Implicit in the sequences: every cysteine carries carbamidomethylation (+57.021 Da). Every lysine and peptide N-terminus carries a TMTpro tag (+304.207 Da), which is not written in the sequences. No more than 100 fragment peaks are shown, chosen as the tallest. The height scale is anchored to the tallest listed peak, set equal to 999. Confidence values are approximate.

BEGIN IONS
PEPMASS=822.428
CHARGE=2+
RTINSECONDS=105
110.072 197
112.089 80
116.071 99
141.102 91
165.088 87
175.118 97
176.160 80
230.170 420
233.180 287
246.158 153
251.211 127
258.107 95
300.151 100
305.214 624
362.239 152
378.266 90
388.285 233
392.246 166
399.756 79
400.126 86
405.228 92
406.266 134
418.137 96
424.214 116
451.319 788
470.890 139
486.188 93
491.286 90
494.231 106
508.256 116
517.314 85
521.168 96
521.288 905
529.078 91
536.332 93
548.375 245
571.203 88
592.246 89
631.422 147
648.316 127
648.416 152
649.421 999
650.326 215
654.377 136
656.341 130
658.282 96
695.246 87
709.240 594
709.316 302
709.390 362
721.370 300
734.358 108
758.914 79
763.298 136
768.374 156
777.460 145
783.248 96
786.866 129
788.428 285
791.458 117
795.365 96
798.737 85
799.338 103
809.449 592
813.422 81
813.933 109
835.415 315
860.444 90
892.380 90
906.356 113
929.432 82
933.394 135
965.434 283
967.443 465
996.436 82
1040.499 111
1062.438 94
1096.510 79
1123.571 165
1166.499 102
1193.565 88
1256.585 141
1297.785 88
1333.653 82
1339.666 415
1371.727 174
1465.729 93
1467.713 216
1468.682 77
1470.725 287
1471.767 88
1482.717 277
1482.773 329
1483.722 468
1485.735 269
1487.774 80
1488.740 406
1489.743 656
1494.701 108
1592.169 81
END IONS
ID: TDEANCPTK - almost certain
Modified residues: only the fixed ones; Chemical formula: C56[13C]14H116N14[15N]4O24S; Calculated mass: 1642.8482 Da; Matched intensity: 29%; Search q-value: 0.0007; Precursor neutral mass: 1642.841 Da; Order not fixed by the main ion series: P7-T8
Fragment matches: {"y1": 451.319, "y3": 649.421, "y4": 809.449, "y4 2+": 405.228, "y7": 1123.571, "b1": 406.266, "b2": 521.288, "b3": 650.326, "b4": 721.370, "b5": 835.415, "b8": 1193.565, "y3-H2O": 631.422, "a1": 378.266, "prec-H2O 2+": 813.422, "prec-NH3 2+": 813.933, "whole tag": 305.214}

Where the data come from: Biological source: Homo sapiens. Sample details: run type: fraction series; material: spinal cord tissue; extract: high-pH reversed-phase peptide fraction; fraction: 54. The proteins had been digested by trypsin. MS2 spectra: HCD, acquired on Orbitrap Astral.